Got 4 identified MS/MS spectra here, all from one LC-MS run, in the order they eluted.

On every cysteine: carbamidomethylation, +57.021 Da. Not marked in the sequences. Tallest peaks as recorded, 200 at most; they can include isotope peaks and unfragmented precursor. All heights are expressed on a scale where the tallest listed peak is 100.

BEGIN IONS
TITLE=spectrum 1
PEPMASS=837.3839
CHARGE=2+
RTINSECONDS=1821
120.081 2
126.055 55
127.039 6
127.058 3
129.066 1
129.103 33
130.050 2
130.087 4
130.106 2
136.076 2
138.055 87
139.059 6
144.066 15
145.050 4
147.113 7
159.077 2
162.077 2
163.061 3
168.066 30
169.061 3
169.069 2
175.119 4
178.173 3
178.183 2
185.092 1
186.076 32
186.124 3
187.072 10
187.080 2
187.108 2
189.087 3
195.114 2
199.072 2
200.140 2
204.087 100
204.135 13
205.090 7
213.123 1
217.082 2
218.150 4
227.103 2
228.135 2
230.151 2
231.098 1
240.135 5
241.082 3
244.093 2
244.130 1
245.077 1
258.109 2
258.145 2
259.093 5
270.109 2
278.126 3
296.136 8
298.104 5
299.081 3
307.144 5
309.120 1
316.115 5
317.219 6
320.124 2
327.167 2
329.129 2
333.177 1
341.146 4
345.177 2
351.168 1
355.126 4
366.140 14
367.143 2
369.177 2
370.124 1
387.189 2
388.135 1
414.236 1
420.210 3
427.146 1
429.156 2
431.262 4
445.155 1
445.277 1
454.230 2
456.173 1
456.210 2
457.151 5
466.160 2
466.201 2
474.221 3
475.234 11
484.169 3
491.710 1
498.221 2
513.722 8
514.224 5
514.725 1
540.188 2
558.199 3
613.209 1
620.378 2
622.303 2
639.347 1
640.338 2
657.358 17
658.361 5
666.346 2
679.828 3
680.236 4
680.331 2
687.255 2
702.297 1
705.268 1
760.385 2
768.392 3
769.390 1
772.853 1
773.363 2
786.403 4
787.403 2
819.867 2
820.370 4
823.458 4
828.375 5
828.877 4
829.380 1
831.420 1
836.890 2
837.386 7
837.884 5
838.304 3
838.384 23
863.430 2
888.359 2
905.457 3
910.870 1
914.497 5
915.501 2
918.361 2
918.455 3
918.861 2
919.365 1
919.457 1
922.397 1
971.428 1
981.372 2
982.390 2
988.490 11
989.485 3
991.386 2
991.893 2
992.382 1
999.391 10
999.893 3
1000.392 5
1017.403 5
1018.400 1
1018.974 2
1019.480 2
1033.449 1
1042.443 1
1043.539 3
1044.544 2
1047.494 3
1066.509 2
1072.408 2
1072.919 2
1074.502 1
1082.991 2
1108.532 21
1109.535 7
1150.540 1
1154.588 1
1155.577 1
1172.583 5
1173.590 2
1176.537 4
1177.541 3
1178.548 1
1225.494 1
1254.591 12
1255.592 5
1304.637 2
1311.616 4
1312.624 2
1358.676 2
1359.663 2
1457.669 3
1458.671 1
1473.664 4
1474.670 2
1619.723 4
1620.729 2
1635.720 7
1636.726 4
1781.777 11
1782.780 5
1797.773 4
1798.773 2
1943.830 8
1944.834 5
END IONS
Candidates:
1. EGEGEEEKEPENLGK (secure)
Intensity explained: 22%
Fragment ions: [(129.10, "y1-H2O+"), (130.09, "y1-NH3+"), (130.11, "y1-H2O+ 13C"), (147.11, "y1+"), (159.08, "a2+"), (169.06, "b2-H2O+"), (186.12, "y2-H2O+"), (187.07, "b2+"), (187.11, "y2-NH3+"), (204.14, "y2+"), (298.10, "b3-H2O+"), (316.12, "b3+"), (317.22, "y3+"), (355.13, "b4-H2O+"), (414.24, "y4-NH3+"), (431.26, "y4+"), (484.17, "b5-H2O+"), (613.21, "b6-H2O+"), (639.35, "y6-H2O+"), (640.34, "y6-NH3+"), (657.36, "y6+"), (658.36, "y6+ 13C"), (679.83, "y12++"), (680.33, "y12++ 13C"), (768.39, "y7-H2O+"), (769.39, "y7-H2O+ 13C"), (772.85, "y14++"), (786.40, "y7+"), (787.40, "y7+ 13C"), (828.38, "parent-H2O++"), (828.88, "parent-H2O++ 13C"), (829.38, "parent-H2O++ 13C2"), (837.39, "parent++"), (837.88, "parent++ 13C"), (888.36, "b8+"), (914.50, "y8+"), (915.50, "y8+ 13C"), (999.39, "b9-H2O+"), (1000.39, "b9-H2O+ 13C"), (1017.40, "b9+"), (1018.40, "b9+ 13C"), (1043.54, "y9+"), (1044.54, "y9+ 13C"), (1172.58, "y10+"), (1173.59, "y10+ 13C"), (1225.49, "b11-H2O+")]

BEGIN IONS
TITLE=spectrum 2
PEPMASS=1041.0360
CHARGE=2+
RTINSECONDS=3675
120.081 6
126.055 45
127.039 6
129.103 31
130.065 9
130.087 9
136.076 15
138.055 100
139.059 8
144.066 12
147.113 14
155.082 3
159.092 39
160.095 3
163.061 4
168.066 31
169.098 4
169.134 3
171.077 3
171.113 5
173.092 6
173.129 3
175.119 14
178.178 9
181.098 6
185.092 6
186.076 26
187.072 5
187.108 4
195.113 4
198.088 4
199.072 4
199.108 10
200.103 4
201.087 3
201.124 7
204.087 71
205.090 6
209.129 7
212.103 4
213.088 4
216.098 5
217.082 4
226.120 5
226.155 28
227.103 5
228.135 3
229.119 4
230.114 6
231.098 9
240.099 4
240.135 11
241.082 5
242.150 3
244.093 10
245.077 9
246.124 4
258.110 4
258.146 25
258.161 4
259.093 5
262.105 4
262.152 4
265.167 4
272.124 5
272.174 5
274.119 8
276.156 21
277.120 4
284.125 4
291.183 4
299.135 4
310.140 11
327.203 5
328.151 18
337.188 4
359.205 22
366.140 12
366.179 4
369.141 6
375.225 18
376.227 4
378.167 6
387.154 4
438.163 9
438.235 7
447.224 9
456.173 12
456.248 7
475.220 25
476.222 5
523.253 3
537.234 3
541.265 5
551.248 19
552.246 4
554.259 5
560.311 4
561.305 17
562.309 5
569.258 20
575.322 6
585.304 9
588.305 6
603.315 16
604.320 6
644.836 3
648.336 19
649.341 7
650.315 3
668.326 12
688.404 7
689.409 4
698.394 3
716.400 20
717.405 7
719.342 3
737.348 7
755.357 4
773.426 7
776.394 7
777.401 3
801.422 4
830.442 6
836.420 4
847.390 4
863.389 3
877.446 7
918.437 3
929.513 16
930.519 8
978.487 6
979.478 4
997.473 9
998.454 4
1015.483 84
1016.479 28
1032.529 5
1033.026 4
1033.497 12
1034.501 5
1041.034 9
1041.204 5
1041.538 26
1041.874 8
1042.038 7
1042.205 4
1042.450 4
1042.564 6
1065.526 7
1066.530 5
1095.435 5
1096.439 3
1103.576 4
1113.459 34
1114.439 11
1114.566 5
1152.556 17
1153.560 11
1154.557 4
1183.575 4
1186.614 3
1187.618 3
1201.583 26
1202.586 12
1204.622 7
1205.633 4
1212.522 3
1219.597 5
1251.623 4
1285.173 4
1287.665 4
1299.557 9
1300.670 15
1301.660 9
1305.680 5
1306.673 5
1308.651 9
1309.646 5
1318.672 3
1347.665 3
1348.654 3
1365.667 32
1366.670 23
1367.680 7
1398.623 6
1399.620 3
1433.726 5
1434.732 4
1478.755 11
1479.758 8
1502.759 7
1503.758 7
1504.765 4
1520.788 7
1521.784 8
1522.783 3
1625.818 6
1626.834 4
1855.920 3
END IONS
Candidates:
1. KPTEFIGGVSSTTQSWVQ[Deamidated]K (secure)
Intensity explained: 39%
Fragment ions: [(120.08, "imm F"), (129.10, "y1-H2O+"), (130.09, "y1-NH3+"), (147.11, "y1+"), (159.09, "imm W"), (160.10, "imm W 13C"), (209.13, "b2-NH3+"), (226.16, "b2+"), (228.14, "int. IGG"), (258.15, "y2-H2O+"), (276.16, "y2+"), (310.14, "int. PTE-H2O"), (327.20, "b3+"), (328.15, "int. PTE"), (375.23, "y3+"), (376.23, "y3+ 13C"), (378.17, "int. TEF"), (438.24, "b4-H2O+"), (447.22, "int. EFIG"), (456.25, "b4+"), (475.22, "int. PTEF"), (476.22, "int. PTEF 13C"), (561.31, "y4+"), (562.31, "y4+ 13C"), (575.32, "a5+"), (585.30, "b5-H2O+"), (588.31, "int. PTEFI"), (603.32, "b5+"), (604.32, "b5+ 13C"), (648.34, "y5+"), (649.34, "y5+ 13C"), (688.40, "a6+"), (689.41, "a6+ 13C"), (698.39, "b6-H2O+"), (716.40, "b6+"), (717.41, "b6+ 13C"), (773.43, "b7+"), (776.39, "y6+"), (777.40, "y6+ 13C"), (830.44, "b8+"), (877.45, "y7+"), (929.51, "b9+"), (930.52, "b9+ 13C"), (978.49, "y8+"), (1032.53, "parent-NH3++"), (1033.03, "parent-NH3++ 13C"), (1041.03, "parent++"), (1065.53, "y9+"), (1066.53, "y9+ 13C"), (1103.58, "b11+"), (1152.56, "y10+"), (1153.56, "y10+ 13C"), (1154.56, "y10+ 13C2"), (1186.61, "b12-H2O+"), (1187.62, "b12-H2O+ 13C"), (1204.62, "b12+"), (1205.63, "b12+ 13C"), (1251.62, "y11+"), (1287.67, "b13-H2O+"), (1305.68, "b13+"), (1306.67, "b13+ 13C"), (1308.65, "y12+"), (1309.65, "y12+ 13C"), (1347.67, "y13-H2O+"), (1365.67, "y13+"), (1366.67, "y13+ 13C"), (1367.68, "y13+ 13C2"), (1433.73, "b14+"), (1434.73, "b14+ 13C"), (1478.76, "y14+"), (1479.76, "y14+ 13C"), (1502.76, "b15-H2O+"), (1503.76, "b15-H2O+ 13C"), (1504.77, "b15-H2O+ 13C2"), (1625.82, "y15+"), (1626.83, "y15+ 13C"), (1855.92, "y17+")]

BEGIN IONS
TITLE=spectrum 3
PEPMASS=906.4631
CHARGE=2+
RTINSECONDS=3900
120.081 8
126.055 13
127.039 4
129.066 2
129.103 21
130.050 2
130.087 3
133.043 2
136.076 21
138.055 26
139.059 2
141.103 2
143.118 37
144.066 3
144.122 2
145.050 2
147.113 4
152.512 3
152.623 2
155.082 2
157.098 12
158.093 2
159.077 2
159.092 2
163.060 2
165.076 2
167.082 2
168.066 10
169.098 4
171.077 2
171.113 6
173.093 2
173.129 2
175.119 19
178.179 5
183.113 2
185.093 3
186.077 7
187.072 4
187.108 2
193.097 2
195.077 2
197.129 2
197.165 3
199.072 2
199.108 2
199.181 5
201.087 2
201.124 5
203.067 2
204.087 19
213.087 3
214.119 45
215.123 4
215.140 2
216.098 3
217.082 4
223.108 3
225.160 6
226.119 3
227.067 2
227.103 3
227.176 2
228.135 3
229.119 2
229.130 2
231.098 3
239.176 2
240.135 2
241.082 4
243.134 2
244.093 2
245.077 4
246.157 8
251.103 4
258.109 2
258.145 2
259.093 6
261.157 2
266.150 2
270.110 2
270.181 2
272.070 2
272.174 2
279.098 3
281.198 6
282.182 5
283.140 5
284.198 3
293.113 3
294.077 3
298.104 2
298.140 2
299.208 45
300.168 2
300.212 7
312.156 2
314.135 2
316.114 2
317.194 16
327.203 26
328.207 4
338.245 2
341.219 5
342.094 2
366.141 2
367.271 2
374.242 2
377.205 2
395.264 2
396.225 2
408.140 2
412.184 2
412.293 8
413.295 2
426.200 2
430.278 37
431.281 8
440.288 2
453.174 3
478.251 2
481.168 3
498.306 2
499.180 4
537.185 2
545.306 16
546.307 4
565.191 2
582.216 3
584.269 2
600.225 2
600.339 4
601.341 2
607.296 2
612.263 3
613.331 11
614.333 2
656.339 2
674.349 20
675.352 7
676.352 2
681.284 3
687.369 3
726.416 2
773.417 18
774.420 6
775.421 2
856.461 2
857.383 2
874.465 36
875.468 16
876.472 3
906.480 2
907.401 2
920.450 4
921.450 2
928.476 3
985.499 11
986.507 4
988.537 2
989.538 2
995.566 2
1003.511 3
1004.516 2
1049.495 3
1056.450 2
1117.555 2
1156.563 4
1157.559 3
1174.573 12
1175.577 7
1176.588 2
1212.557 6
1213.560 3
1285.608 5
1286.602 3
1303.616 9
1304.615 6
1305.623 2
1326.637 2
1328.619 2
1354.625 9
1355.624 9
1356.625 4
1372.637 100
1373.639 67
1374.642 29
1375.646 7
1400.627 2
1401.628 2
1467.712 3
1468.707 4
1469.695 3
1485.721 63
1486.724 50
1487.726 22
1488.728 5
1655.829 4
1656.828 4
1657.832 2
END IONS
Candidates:
1. GVGIIS[Dehydrated]EGNETVEDIAAR (probable)
Intensity explained: 72%
Fragment ions: [(129.10, "a2+"), (143.12, "int. GI-CO"), (144.12, "int. GI-CO 13C"), (157.10, "b2+"), (158.09, "y1-NH3+"), (159.08, "int. EG-CO"), (171.08, "int. S[Dehydrated]E-CO"), (171.11, "int. GI"), (173.13, "int. TV-CO"), (175.12, "y1+"), (183.11, "int. IS[Dehydrated]"), (187.07, "int. EG"), (199.07, "int. S[Dehydrated]E"), (199.18, "int. II-CO"), (201.12, "int. TV"), (213.09, "int. ET-H2O"), (214.12, "b3+"), (215.12, "b3+ 13C"), (216.10, "int. NE-CO"), (217.08, "int. ED-CO"), (227.07, "int. ED-H2O"), (227.18, "int. II"), (229.12, "int. VE"), (229.13, "y2-NH3+"), (231.10, "int. ET"), (244.09, "int. NE"), (245.08, "int. ED"), (246.16, "y2+"), (270.18, "int. VGI"), (284.20, "int. GII"), (299.21, "a4+"), (300.17, "y3-NH3+"), (300.21, "a4+ 13C"), (312.16, "int. IS[Dehydrated]E"), (317.19, "y3+"), (327.20, "b4+"), (328.21, "b4+ 13C"), (412.29, "a5+"), (413.30, "a5+ 13C"), (430.28, "y4+"), (431.28, "y4+ 13C"), (440.29, "b5+"), (545.31, "y5+"), (546.31, "y5+ 13C"), (656.34, "y6-H2O+"), (674.35, "y6+"), (675.35, "y6+ 13C"), (676.35, "y6+ 13C2"), (773.42, "y7+"), (774.42, "y7+ 13C"), (775.42, "y7+ 13C2"), (856.46, "y8-H2O+"), (874.47, "y8+"), (875.47, "y8+ 13C"), (876.47, "y8+ 13C2"), (920.45, "b10-H2O+"), (921.45, "b10-H2O+ 13C"), (985.50, "y9-H2O+"), (986.51, "y9-H2O+ 13C"), (1003.51, "y9+"), (1004.52, "y9+ 13C"), (1117.56, "y10+"), (1156.56, "y11-H2O+"), (1157.56, "y11-H2O+ 13C"), (1174.57, "y11+"), (1175.58, "y11+ 13C"), (1176.59, "y11+ 13C2"), (1285.61, "y12-H2O+"), (1286.60, "y12-H2O+ 13C"), (1303.62, "y12+"), (1304.62, "y12+ 13C"), (1305.62, "y12+ 13C2"), (1354.63, "y13-H2O+"), (1355.62, "y13-H2O+ 13C"), (1356.63, "y13-H2O+ 13C2"), (1372.64, "y13+"), (1373.64, "y13+ 13C"), (1374.64, "y13+ 13C2"), (1375.65, "y13+ 13C3"), (1467.71, "y14-H2O+"), (1468.71, "y14-NH3+"), (1485.72, "y14+"), (1486.72, "y14+ 13C"), (1487.73, "y14+ 13C2"), (1488.73, "y14+ 13C3"), (1655.83, "y16+"), (1656.83, "y16+ 13C"), (1657.83, "y16+ 13C2")]

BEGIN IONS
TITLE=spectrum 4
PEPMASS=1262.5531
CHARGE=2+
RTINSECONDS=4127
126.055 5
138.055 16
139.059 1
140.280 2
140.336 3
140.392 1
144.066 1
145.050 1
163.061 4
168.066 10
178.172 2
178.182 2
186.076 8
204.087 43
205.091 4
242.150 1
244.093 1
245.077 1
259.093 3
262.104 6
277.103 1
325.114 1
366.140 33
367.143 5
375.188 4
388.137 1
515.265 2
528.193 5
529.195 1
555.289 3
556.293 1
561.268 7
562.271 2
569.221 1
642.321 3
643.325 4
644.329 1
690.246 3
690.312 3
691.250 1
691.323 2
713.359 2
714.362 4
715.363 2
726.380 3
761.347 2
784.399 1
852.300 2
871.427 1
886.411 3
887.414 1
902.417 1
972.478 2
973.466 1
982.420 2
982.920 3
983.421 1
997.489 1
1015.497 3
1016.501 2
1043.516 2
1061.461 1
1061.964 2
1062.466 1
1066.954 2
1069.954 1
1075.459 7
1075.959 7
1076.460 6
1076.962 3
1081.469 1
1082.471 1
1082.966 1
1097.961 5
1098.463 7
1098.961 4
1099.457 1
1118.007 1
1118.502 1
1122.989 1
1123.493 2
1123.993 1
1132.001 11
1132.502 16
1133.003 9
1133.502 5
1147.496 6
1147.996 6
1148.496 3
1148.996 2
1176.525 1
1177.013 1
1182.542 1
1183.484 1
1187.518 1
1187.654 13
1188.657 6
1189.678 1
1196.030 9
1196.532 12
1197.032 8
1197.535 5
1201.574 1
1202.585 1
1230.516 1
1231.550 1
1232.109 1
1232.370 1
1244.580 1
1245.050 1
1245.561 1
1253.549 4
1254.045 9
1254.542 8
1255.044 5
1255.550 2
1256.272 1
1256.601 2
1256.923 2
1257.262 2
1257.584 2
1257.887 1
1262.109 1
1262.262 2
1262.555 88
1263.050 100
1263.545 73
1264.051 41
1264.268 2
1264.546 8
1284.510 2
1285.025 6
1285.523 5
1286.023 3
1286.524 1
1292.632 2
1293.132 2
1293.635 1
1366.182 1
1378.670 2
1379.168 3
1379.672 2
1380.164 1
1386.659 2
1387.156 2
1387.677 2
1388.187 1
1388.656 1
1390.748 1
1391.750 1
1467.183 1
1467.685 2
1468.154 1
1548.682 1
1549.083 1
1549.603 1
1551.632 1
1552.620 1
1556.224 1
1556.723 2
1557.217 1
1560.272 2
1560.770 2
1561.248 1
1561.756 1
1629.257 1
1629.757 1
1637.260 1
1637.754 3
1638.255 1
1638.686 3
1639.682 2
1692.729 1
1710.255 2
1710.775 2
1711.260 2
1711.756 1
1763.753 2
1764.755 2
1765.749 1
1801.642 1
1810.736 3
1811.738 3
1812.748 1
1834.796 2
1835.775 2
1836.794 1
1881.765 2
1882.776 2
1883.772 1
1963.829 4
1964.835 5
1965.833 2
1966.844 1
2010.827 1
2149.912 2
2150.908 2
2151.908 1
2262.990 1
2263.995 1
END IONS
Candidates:
1. MVVGGAQAGDSGTYHCTAAEWIQD (secure)
Intensity explained: 62%
Fragment ions: [(244.09, "y2-H2O+"), (245.08, "y2-NH3+"), (262.10, "y2+"), (375.19, "y3+"), (515.27, "b6+"), (561.27, "y4+"), (562.27, "y4+ 13C"), (643.33, "b7+"), (644.33, "b7+ 13C"), (690.31, "y5+"), (714.36, "b8+"), (715.36, "b8+ 13C"), (761.35, "y6+"), (886.41, "b10+"), (887.41, "b10+ 13C"), (982.42, "b20++"), (982.92, "b20++ 13C"), (983.42, "b20++ 13C2"), (1066.95, "b21-NH3++"), (1075.46, "b21++"), (1075.96, "b21++ 13C"), (1076.46, "b21++ 13C2"), (1076.96, "b21++ 13C3"), (1097.96, "y21++"), (1098.46, "y21++ 13C"), (1098.96, "y21++ 13C2"), (1099.46, "y21++ 13C3"), (1122.99, "b22-H2O++"), (1123.49, "b22-H2O++ 13C"), (1123.99, "b22-H2O++ 13C2"), (1132.00, "b22++"), (1132.50, "b22++ 13C"), (1133.00, "b22++ 13C2"), (1133.50, "b22++ 13C3"), (1147.50, "y22++"), (1148.00, "y22++ 13C"), (1148.50, "y22++ 13C2"), (1149.00, "y22++ 13C3"), (1187.52, "b23-NH3++"), (1196.03, "b23++"), (1196.53, "b23++ 13C"), (1197.03, "b23++ 13C2"), (1197.54, "b23++ 13C3"), (1230.52, "y10+"), (1253.55, "parent-H2O++"), (1254.05, "parent-NH3++"), (1254.54, "parent-NH3++ 13C"), (1255.04, "parent-NH3++ 13C2"), (1255.55, "parent-NH3++ 13C3"), (1262.56, "parent++"), (1263.05, "parent++ 13C"), (1263.55, "parent++ 13C2"), (1264.05, "parent++ 13C3"), (1638.69, "y14+"), (1639.68, "y14+ 13C"), (1763.75, "b18+"), (1764.76, "b18+ 13C"), (1765.75, "b18+ 13C2"), (1810.74, "y16+"), (1811.74, "y16+ 13C"), (1812.75, "y16+ 13C2"), (1834.80, "b19+"), (1881.77, "y17+"), (1882.78, "y17+ 13C"), (1883.77, "y17+ 13C2"), (1963.83, "b20+"), (1964.84, "b20+ 13C"), (1965.83, "b20+ 13C2"), (1966.84, "b20+ 13C3"), (2149.91, "b21+"), (2150.91, "b21+ 13C"), (2151.91, "b21+ 13C2"), (2262.99, "b22+"), (2264.00, "b22+ 13C")]

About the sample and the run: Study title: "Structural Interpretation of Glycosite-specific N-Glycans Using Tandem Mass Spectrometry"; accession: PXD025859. The sample: organism: Mus musculus; material: brain; treatment: sialidase. Digest: trypsin. These are HCD spectra acquired on Orbitrap Fusion Lumos.